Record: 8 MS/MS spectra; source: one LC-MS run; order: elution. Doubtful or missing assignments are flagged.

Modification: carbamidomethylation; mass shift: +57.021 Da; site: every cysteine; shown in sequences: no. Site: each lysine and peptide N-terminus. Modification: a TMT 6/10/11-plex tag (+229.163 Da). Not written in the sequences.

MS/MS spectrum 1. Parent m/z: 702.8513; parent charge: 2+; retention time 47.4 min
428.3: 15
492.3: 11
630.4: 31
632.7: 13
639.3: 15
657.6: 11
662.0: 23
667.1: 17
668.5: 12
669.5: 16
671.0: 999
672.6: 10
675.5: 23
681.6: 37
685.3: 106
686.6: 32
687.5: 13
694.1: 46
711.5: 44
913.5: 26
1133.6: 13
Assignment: M(ox)DSDAASPLPR
ID confidence: fairly confident, 90%
Close rivals: none
Mods: oxidation on M1
Precursor error: -2.6 ppm
Intensity explained: 6%
Residues the ladder does not order: M1-D2, S3-D4, A5-L9, P10-R11
Peak annotations:
m/z 492.3: b2
m/z 711.5: y7
m/z 913.5: y9
m/z 1133.6: b9

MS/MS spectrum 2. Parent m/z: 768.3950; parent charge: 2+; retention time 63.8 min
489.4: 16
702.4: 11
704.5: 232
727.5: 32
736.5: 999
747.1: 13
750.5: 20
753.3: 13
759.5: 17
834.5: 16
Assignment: SM(ox)M(ox)YSGELK
ID confidence: tentative, 60%
Close rivals: anything else (tentative, 40%)
Peak annotations: none made

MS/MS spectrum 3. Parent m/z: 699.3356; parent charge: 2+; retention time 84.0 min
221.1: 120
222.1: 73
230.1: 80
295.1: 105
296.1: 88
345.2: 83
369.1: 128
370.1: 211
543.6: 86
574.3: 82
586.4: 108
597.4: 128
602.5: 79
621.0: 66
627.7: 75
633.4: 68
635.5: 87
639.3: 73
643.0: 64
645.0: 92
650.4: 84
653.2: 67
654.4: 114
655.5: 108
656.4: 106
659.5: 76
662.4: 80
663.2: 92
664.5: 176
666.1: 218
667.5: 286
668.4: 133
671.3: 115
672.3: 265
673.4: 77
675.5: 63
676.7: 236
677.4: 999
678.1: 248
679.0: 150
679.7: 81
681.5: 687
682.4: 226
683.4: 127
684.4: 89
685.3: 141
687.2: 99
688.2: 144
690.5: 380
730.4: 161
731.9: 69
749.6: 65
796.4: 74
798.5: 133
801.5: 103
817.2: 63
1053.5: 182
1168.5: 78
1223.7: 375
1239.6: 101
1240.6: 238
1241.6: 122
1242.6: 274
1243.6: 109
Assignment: DSGIQACFDR
ID confidence: fairly confident, 90%
Close rivals: none
Mods: only the fixed ones
Precursor error: -3.0 ppm
Intensity explained: 17%
Residues the ladder does not order: S2-I4, C7-D9
Peak annotations:
m/z 345.2: b1
m/z 597.4: y4
m/z 602.5: b4
m/z 668.4: y5
m/z 690.5: parent-H2O(2+)
m/z 730.4: b5
m/z 796.4: y6
m/z 801.5: b6
m/z 1053.5: y9
m/z 1223.7: b9

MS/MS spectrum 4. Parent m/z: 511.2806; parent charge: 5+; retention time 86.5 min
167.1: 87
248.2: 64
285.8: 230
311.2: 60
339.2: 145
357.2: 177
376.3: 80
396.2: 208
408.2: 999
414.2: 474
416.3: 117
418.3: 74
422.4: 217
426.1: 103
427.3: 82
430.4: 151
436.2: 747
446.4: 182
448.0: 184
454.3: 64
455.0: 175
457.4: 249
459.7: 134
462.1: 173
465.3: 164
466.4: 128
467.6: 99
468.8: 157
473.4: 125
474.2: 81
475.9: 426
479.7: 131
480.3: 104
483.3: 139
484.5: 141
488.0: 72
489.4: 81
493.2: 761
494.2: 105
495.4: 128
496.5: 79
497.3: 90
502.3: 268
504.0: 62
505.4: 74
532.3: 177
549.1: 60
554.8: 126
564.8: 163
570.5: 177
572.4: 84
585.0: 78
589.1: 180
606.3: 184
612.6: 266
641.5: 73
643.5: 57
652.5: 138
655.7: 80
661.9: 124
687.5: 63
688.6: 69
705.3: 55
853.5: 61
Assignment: QTFTHNPLLQHDPSHPPK
ID confidence: confident, 99%
Close rivals: none
Mods: only the fixed ones
Precursor error: -1.4 ppm
Intensity explained: 12%
Residues the ladder does not order: Q1-F3, T4-L8, P13-H15
Peak annotations:
m/z 285.8: y3(2+)
m/z 376.3: y1
m/z 446.4: y6(2+)
m/z 473.4: y2
m/z 504.0: y7(2+)
m/z 570.5: y3 or y13(3+)
m/z 572.4: y8(2+)
m/z 585.0: b8(2+)
m/z 606.3: b3
m/z 641.5: b9(2+)
m/z 705.3: b10(2+)

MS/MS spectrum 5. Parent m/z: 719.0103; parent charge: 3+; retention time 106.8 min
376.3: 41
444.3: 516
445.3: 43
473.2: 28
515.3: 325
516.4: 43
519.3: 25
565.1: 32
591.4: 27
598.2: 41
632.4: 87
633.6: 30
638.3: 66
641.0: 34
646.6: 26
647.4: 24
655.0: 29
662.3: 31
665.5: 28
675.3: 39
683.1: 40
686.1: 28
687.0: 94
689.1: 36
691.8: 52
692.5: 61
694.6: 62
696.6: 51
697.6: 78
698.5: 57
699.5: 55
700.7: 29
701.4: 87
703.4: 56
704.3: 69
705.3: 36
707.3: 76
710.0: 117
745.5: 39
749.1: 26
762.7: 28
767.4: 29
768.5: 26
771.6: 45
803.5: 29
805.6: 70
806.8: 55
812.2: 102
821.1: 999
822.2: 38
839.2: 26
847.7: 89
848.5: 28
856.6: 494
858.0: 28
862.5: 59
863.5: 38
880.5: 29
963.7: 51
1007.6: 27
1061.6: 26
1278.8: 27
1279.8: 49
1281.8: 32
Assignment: VLQEYTSDDM(ox)NVAPGDR
ID confidence: fairly confident, 90%
Close rivals: none
Mods: oxidation on M10
Precursor error: -0.5 ppm
Intensity explained: 54%
Residues the ladder does not order: V1-Y5, S7-V12, P14-R17
Peak annotations:
m/z 444.3: y4
m/z 445.3: y4 isotope
m/z 515.3: y5
m/z 516.4: y5 isotope
m/z 812.2: b12-H2O(2+)
m/z 821.1: b12(2+)
m/z 847.7: b13-H2O(2+)
m/z 856.6: b13(2+)
m/z 862.5: b5
m/z 863.5: b5 isotope
m/z 963.7: b6

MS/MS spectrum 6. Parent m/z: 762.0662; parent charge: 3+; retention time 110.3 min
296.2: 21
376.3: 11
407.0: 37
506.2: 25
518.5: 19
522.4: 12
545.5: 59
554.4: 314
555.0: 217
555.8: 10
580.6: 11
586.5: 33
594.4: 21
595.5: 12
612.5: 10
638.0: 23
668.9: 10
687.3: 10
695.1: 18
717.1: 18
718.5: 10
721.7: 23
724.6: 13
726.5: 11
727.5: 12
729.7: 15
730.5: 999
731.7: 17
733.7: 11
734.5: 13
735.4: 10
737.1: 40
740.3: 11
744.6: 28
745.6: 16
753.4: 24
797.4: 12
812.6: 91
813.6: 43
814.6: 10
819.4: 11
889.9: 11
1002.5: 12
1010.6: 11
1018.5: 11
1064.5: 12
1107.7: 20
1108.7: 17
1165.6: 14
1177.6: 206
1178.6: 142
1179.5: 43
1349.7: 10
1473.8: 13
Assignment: GGYSPQEGGDPPTPEPLK
ID confidence: confident, 99%
Close rivals: none
Mods: only the fixed ones
Precursor error: -0.9 ppm
Intensity explained: 35%
Residues the ladder does not order: G1-S4, P5-D10, P12-T13, P14-E15, P16-K18
Peak annotations:
m/z 407.0: y5(2+)
m/z 554.4: y8(2+)
m/z 586.5: y3
m/z 594.4: b4
m/z 638.0: b11(2+)
m/z 737.1: b13(2+)
m/z 812.6: y5
m/z 813.6: y5 isotope
m/z 1107.7: y8
m/z 1108.7: y8 isotope
m/z 1177.6: b10
m/z 1178.6: b10 isotope

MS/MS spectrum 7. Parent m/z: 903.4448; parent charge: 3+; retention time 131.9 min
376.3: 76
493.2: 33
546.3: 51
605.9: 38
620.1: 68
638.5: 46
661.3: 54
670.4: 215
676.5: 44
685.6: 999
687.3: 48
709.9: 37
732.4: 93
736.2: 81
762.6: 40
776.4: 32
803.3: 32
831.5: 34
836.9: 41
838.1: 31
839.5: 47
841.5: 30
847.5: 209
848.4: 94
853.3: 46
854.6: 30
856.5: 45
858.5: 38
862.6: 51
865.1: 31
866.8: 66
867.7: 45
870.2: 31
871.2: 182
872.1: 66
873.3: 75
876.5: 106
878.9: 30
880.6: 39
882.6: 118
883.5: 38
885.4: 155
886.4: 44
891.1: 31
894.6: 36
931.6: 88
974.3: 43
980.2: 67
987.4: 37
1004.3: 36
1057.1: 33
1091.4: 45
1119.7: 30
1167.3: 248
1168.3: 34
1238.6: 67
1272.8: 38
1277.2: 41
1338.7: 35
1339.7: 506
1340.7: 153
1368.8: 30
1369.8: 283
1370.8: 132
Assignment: AAGEECPM(ox)FTPPGGETVEQVK
ID confidence: confident, 99%
Close rivals: none
Mods: oxidation on M8
Precursor error: -4.2 ppm
Intensity explained: 61%
Residues the ladder does not order: A1-E5, P7-M8, P12-T16, E18-V20
Peak annotations:
m/z 376.3: y1
m/z 661.3: b10-H2O(2+)
m/z 670.4: b10(2+)
m/z 685.6: y11(2+)
m/z 687.3: b5
m/z 732.4: y4
m/z 736.2: y12(2+)
m/z 831.5: y5
m/z 847.5: b6
m/z 848.4: b6 isotope
m/z 931.6: y15(2+)
m/z 1091.4: b8
m/z 1167.3: b20(2+)
m/z 1238.6: b9
m/z 1272.8: y10
m/z 1339.7: b10
m/z 1340.7: b10 isotope
m/z 1369.8: y11
m/z 1370.8: y11 isotope

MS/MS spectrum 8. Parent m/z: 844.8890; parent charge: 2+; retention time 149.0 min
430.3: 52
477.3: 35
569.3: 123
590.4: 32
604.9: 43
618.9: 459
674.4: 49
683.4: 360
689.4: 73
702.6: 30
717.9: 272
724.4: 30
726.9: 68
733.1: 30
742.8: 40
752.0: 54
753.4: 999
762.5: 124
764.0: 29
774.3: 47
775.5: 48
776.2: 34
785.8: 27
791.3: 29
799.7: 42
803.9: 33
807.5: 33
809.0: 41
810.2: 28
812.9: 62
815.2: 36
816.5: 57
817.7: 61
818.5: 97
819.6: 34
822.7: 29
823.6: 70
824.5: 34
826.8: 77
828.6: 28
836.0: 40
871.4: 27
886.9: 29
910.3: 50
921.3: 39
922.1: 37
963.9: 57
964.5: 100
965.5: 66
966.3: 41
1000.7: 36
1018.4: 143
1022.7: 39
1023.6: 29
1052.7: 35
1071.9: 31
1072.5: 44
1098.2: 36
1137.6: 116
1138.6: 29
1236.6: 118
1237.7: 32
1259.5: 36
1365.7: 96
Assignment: TVCVEM(ox)GDVESAF
ID confidence: fairly confident, 90%
Close rivals: none
Mods: oxidation on M6
Precursor error: -0.1 ppm
Intensity explained: 17%
Residues the ladder does not order: T1-V2, G7-D8, S11-F13
Peak annotations:
m/z 430.3: b2
m/z 590.4: b3
m/z 689.4: b4
m/z 724.4: y7
m/z 818.5: b5
m/z 819.6: b5 isotope
m/z 836.0: parent-H2O(2+)
m/z 871.4: y8
m/z 965.5: b6
m/z 1137.6: b8
m/z 1138.6: b8 isotope
m/z 1236.6: b9
m/z 1237.7: b9 isotope
m/z 1259.5: y11
m/z 1365.7: b10

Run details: Origin (species): Mus musculus. The study tests whether alternative complement pathway factor B (Cfb) is needed for sub-RPE deposit formation in Efemp1 R345W knock-in mice, a model with features of age-related macular degeneration. Eye proteomes from aged mice of different genotypes were compared by TMT11 multiplexed quantitative proteomics. All runs are fractions of one pooled labelled sample. Proteolysis: trypsin. Acquired on Orbitrap Fusion Lumos with CID. MS2 resolution: low (0.5 m/z tolerance).